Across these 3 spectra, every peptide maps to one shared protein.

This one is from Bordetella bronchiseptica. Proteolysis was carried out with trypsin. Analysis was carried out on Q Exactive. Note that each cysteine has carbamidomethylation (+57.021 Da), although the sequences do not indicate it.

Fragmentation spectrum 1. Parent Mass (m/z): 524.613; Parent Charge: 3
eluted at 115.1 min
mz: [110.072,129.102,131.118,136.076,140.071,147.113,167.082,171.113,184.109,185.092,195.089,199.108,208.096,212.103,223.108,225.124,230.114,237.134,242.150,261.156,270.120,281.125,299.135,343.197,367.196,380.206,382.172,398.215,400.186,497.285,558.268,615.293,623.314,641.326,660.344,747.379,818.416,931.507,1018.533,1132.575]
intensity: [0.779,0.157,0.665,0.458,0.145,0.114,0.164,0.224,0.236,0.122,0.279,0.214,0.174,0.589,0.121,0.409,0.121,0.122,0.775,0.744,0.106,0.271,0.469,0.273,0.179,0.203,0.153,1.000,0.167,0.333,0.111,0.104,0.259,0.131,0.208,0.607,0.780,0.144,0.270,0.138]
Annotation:
398.215,y4+
818.416,y8+
110.072,Imm-H
242.150,b2+
261.156,y3+
747.379,y7+
212.103,internal-PN
299.135,internal-PNS
136.076,Imm-Y
225.124,b2-NH3+
497.285,y5+
195.089,internal-HG
343.197,b3+
281.125,internal-PNS-H2O
1018.533,y10+
623.314,b6-H2O+
184.109,internal-PN-CO
171.113,internal-TP-CO
199.108,internal-TP
660.344,y6+
380.206,y4-H2O+
400.186,internal-TPNS
129.102,y1-H2O+
931.507,y9+
1132.575,y11+
641.326,b6+
237.134,internal-VH
230.114,internal-QT
147.113,y1+
Proposed sequence: IQTPNSLASYVHGGK, 99%

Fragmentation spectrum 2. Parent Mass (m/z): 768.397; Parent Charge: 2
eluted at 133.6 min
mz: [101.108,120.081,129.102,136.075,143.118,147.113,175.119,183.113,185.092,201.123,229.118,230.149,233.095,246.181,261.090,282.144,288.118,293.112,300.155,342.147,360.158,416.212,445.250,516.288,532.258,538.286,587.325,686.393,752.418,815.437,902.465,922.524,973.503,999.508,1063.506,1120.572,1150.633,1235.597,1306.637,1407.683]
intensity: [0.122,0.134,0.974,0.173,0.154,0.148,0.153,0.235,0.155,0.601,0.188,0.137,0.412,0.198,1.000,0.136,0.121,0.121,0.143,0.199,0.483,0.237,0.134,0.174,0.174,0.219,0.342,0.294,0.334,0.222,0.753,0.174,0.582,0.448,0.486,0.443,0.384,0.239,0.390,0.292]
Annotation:
902.465,y10+
973.503,y11+
1120.572,y12+
1306.637,y14+
587.325,y7+
686.393,y8+
1407.683,y15+
1235.597,y13+
416.212,b4+
815.437,y9+
516.288,y6+
175.119,y1+
300.155,internal-EVA
230.149,b2+
282.144,internal-EVA-H2O
120.081,Imm-F
445.250,y5+
101.108,a1+
288.118,internal-TAD
Proposed sequence: KTADFASEVAAAAAGR, 99%

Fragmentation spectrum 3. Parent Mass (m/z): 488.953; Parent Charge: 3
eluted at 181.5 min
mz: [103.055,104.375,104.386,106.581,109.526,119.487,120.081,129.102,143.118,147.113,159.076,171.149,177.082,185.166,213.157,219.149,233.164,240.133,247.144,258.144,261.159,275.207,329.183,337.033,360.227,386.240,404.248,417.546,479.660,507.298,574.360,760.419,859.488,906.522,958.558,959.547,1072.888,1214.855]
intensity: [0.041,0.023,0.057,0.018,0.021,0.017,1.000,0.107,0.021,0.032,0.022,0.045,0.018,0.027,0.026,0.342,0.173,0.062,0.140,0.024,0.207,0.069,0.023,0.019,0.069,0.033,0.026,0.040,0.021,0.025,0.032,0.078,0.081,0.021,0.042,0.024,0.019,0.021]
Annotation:
120.081,Imm-F
219.149,a2+
261.159,internal-LF
233.164,internal-LF-CO
247.144,b2+
129.102,y1-H2O+
859.488,y8+
760.419,y7+
360.227,b3+
275.207,y2+
240.133,internal-EK-H2O
958.558,y9+
386.240,y3-H2O+
574.360,y5+
147.113,y1+
185.166,internal-VL-CO
213.157,internal-VL
404.248,y3+
507.298,b4+
258.144,internal-EK
Proposed sequence: FVLFVVGEGIEKK, 99%

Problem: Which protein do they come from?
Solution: Elongation factor Ts (tsf, Q7WJ93).

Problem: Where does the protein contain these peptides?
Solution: IQTPNSLASYVHGGK (146-160), FVLFVVGEGIEKK (264-276), KTADFASEVAAAAAGR (276-291).

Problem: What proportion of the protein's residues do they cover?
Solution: 43 of 292 amino acid residues (15%).